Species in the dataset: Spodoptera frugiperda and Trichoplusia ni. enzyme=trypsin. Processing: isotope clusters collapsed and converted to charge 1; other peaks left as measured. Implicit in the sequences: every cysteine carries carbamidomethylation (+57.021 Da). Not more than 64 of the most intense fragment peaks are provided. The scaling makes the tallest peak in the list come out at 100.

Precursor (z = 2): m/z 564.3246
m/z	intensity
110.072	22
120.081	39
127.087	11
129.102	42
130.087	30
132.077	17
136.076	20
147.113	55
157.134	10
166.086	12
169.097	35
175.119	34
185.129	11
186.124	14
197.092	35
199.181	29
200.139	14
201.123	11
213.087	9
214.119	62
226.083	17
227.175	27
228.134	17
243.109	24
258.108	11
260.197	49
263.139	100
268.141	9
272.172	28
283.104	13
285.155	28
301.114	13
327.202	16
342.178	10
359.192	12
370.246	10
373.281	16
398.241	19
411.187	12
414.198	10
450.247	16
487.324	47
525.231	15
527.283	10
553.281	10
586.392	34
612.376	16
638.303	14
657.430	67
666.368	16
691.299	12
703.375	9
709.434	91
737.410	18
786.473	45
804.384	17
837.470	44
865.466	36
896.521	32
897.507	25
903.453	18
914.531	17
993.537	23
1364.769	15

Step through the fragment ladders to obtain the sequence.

The neutral mass calculated from the precursor m/z 564.3246 and charge 2+ is 1126.635 Da.

y-ion series, C-terminus onward, starting at 19.018 (water plus a proton):
y1 147.113: +128.095 = K
y2 260.197: +113.084 = L/I
y3 373.281: +113.084 = L/I
y4 487.324: +114.043 = N
y5 586.392: +99.068 = V
y6 657.430: +71.038 = A
y7 786.473: +129.043 = E
y8 914.531: +128.058 = Q
Mass difference, last y ion to MH+: 213.11 = a gap consistent with G + R, or N + V

b series read N-terminus first; origin at a proton (1.007):
b2 214.119: +213.112 = a gap consistent with G + R, or N + V
b3 342.178: +128.059 = Q

Reading, N- to C-terminus: [213.112 Da]QEAVNLLK (unresolved stretches are given as masses). I and L are not distinguished.

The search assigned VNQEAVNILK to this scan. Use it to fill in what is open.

213.112 Da is VN, whose residues add up to 213.111.
Its calculated mass is 1126.635 Da, and the precursor gives 1126.635.

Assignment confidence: high, 99%
Annotation: 147.11 is y1, 260.20 is y2, 373.28 is y3, 487.32 is y4, 586.39 is y5, 657.43 is y6, 786.47 is y7, 914.53 is y8, 214.12 is b2, 342.18 is b3, 129.10 is y1-H2O, 130.09 is y1-NH3, 896.52 is y8-H2O, 897.51 is y8-NH3, 197.09 is b2-NH3, 525.23 is b5-NH3, 186.12 is a2, 285.16 is AVN internal, 327.20 is VNI internal, 398.24 is AVNI internal, 414.20 is EAVN internal